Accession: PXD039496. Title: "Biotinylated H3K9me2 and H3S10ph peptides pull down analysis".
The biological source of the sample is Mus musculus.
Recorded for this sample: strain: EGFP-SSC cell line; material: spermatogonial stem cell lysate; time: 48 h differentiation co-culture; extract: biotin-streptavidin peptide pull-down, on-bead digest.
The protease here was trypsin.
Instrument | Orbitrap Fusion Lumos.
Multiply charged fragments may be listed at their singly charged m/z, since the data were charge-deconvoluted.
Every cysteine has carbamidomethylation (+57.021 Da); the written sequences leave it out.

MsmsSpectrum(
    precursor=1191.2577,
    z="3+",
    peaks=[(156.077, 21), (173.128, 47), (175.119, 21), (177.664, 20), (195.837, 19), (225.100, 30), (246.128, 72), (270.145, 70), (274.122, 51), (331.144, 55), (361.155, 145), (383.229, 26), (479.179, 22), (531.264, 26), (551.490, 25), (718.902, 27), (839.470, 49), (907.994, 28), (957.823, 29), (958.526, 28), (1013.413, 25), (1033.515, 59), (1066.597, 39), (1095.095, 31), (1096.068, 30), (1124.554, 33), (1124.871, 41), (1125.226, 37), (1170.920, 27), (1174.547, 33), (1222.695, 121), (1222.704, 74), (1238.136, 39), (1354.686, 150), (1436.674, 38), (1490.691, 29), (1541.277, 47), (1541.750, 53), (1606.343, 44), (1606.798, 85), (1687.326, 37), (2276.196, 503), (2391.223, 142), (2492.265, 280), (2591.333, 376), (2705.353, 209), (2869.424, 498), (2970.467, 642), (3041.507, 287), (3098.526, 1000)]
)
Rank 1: SLCIGATYDVTDSCITHQIVDRPGQQTPIIGR
Estimated confidence: very high, 99%
Alternatives: none
Mods: only the fixed ones | Elemental formula: C151H247N45O51S2 | Explained intensity: 77% | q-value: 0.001 | Source protein: Pescadillo homolog (Pes1, Q9EQ61) | Protein positions: 358-389 | Species: Mus musculus | Measured neutral mass: 3570.751 Da | Residues the ladder does not order: S1-L2, Y8-D9, C14-I15, Q18-I19, V20-D21, P23-G31
Fragment assignments: a2 at 173.128 | y1 at 175.119 | internal LC-CO at 246.128 | internal LC at 274.122 | internal CIG at 331.144 | b3 at 361.155 | b5 at 531.264 | y13^2 at 718.902 | y15^2 at 839.470 | y16^2 at 907.994 | y17^2 at 958.526 | y10 at 1066.597 | y19^2 at 1095.095 | y30^3 at 1124.554 | y11 at 1222.704 | y22-NH3^2 at 1238.136 | y20 at 2276.196 | y21 at 2391.223 | y22 at 2492.265 | y23 at 2591.333 | y25 at 2869.424 | y26 at 2970.467 | y27 at 3041.507 | y28 at 3098.526